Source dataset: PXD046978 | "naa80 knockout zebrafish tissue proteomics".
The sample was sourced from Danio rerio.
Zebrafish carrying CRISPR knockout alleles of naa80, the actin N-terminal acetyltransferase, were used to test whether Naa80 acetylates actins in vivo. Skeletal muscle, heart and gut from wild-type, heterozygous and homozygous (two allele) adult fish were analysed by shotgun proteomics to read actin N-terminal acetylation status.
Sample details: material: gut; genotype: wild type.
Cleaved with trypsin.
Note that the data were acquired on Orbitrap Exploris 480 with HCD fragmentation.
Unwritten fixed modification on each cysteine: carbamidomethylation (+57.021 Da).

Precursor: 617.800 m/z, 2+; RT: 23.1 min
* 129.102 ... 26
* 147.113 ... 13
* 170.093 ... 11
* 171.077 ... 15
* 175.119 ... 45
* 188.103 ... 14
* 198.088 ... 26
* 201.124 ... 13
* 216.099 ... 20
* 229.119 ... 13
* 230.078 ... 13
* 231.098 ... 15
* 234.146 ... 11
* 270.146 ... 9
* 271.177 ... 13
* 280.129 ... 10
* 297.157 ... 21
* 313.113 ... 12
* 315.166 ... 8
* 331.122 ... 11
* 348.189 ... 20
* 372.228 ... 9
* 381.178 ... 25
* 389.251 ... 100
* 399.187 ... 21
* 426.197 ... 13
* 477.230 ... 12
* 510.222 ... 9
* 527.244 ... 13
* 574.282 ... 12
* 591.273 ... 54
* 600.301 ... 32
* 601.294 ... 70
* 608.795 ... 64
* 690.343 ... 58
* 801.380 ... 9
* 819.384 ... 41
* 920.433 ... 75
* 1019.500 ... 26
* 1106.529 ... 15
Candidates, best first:
  QSVTEVNENSK (99%)
Mods: none; Formula: C49H83N15O22; Explained intensity: 59%; Backbone bonds with an ion: 10 of 10; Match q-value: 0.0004; Source protein: C-1-tetrahydrofolate synthase, cytoplasmic (mthfd1b, Q7ZVV5); Position in protein: 82-92; Protein's organism: Danio rerio; Neutral mass: 1233.585 Da
Annotated peaks: 129.102 is y1-H2O+ | 147.113 is y1+ | 188.103 is a2+ | 198.088 is b2-H2O+ | 201.124 is int(VT) | 216.099 is b2+ | 229.119 is int(EV) | 231.098 is int(TE) | 234.146 is y2+ | 297.157 is b3-H2O+ | 315.166 is b3+ | 348.189 is y3+ | 399.187 is b4-NH3+ | 477.230 is y4+ | 527.244 is b5-H2O+ | 591.273 is y5+ | 608.795 is p-H2O++ | 690.343 is y6+ | 801.380 is y7-H2O+ | 819.384 is y7+ | 920.433 is y8+ | 1019.500 is y9+ | 1106.529 is y10+